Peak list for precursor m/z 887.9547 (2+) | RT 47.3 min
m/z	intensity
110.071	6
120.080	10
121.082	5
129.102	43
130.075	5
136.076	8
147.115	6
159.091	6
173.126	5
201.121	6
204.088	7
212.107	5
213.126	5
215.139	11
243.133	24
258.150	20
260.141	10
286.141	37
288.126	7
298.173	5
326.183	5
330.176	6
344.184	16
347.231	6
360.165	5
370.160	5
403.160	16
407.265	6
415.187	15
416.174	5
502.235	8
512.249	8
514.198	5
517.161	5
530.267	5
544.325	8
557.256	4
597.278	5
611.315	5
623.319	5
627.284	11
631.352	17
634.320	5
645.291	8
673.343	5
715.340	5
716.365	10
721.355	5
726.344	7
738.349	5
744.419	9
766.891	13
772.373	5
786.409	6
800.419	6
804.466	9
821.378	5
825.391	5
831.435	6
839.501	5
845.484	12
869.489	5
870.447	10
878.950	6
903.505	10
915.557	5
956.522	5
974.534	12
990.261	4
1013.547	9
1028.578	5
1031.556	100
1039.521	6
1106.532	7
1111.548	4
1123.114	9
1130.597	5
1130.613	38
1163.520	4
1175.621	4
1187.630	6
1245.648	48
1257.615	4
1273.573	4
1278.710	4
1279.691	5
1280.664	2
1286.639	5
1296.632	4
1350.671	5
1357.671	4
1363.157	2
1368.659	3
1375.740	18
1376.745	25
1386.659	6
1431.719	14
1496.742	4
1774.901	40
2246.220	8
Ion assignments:
mz,ion
147.12,y1
407.27,y3
544.33,y4
631.35,y5
845.48,y7
974.53,y8
1031.56,y9
1130.61,y10
1245.65,y11
623.32,y11++
1431.72,y12
716.37,y12++
766.89,y13++
243.13,b2
344.18,b3
530.27,b4
645.29,b5
1368.66,b12
129.10,y1-H2O
956.52,y8-H2O
1013.55,y9-H2O
512.25,b4-H2O
627.28,b5-H2O
726.34,b6-H2O
215.14,a2
878.95,prec-H2O++
1774.90,prec
286.14,int VGE
403.16,int TWD
110.07,Imm-H
120.08,Imm-F
159.09,Imm-W
Best hit: LETWDVGETLSHFLK 99%
PTMs: none | Formula: C82H123N19O25 | Calculated mass: 1773.8938 Da | Precursor error: +0.6 ppm | Protein match: Lipoprotein (A0A1Z5KX70) | Protein positions: 100-114 | Species: Ornithodoros moubata | Order taken from the database: L1-E2, T9-L10, F13-L14

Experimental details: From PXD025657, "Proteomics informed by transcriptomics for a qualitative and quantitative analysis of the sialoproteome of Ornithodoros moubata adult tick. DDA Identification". Sample species: Ornithodoros moubata. Enzymatic digestion was performed using trypsin. Source instrument: TripleTOF 6600.